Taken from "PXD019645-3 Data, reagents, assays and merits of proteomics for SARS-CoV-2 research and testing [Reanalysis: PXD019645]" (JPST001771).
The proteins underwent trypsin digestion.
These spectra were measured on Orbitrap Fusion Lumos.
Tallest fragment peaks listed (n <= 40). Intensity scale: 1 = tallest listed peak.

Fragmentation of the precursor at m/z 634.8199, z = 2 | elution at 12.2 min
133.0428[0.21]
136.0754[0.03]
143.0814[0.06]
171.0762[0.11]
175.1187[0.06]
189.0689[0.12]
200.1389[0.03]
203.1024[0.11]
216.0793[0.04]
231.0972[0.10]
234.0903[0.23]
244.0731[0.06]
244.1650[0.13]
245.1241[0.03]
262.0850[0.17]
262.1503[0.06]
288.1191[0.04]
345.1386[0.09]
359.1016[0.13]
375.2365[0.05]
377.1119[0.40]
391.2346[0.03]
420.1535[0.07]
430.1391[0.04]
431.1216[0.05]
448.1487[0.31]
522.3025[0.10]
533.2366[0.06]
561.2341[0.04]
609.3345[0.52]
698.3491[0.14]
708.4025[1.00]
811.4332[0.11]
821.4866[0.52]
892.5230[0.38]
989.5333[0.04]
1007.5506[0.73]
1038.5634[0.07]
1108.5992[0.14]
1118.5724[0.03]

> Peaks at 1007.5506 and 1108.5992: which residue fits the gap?
Observed difference: 101.0486. Matching residue: threonine (T). Residue mass: 101.0477.

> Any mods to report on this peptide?
Modified: yes (carbamidomethylation on C1).

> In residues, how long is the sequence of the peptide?
11 residues long.

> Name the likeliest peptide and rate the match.
C[Carbamidomethyl]TDAIVSFISR
ID confidence: 0.99
Not ruled out: none

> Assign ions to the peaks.
133.0428 a_1 | 175.1187 y_1 | 234.0903 a_2 | 244.0731 b_2-H2O | 245.1241 y_2-NH3 | 262.0850 b_2 | 262.1503 y_2 | 288.1191 TDA internal | 359.1016 b_3-H2O | 375.2365 y_3 | 377.1119 b_3 | 420.1535 a_4 | 430.1391 b_4-H2O | 448.1487 b_4 | 522.3025 y_4 | 533.2366 a_5 | 561.2341 b_5 | 609.3345 y_5 | 708.4025 y_6 | 821.4866 y_7 | 892.5230 y_8 | 989.5333 y_9-H2O | 1007.5506 y_9 | 1108.5992 y_10

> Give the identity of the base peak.
The ion observed at m/z 708.4025 is y_6. It represents the last 6 residues (VSFISR), charge 1+.

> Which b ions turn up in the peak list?
b2, b3, b4 and b5.

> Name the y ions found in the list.
y1, y2, y3, y4, y5, y6, y7, y8, y9 and y10.

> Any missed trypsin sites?
There are none.